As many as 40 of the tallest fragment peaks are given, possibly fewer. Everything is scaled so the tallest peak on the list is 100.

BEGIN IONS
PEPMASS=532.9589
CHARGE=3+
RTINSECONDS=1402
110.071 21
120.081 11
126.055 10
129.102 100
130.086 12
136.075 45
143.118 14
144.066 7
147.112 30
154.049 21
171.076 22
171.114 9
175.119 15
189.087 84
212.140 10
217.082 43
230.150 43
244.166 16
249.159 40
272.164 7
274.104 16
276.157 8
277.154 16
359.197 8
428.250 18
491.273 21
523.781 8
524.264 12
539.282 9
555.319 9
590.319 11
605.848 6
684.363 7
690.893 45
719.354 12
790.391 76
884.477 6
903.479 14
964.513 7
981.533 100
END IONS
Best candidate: SEGITKPSLQQPSPK - confident, 99%
Theoretical neutral mass: 1595.8519 Da | Mass error: +1.9 ppm | Matched intensity: 62% | Cleavages seen: 10 of 14 | Protein: Protein piccolo (Pclo, Q9QYX7) | Species: Mus musculus | Observed mass: 1595.855 Da
Annotated peaks: 129.102 = y1-H2O; 130.086 = y1-NH3; 143.118 = int. GI-CO; 147.112 = y1; 171.114 = int. GI; 189.087 = a2; 212.140 = int. TK-H2O; 217.082 = b2; 230.150 = int. TK; 244.166 = y2; 274.104 = b3; 428.250 = y4; 491.273 = y9++; 539.282 = y5-NH3; 555.319 = y10++; 605.848 = y11++; 684.363 = y6; 690.893 = y13++; 884.477 = y8; 964.513 = y9-NH3; 981.533 = y9

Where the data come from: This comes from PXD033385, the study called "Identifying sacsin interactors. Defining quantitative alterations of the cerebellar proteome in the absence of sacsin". The study covers Homo sapiens and Mus musculus. Sample details: strain: C57BL/6; material: cerebellum; genotype: wild type; extract: whole tissue lysate (8 M urea); method: Orbitrap Exploris 480. Protease for the digest: trypsin. Fragmented by HCD.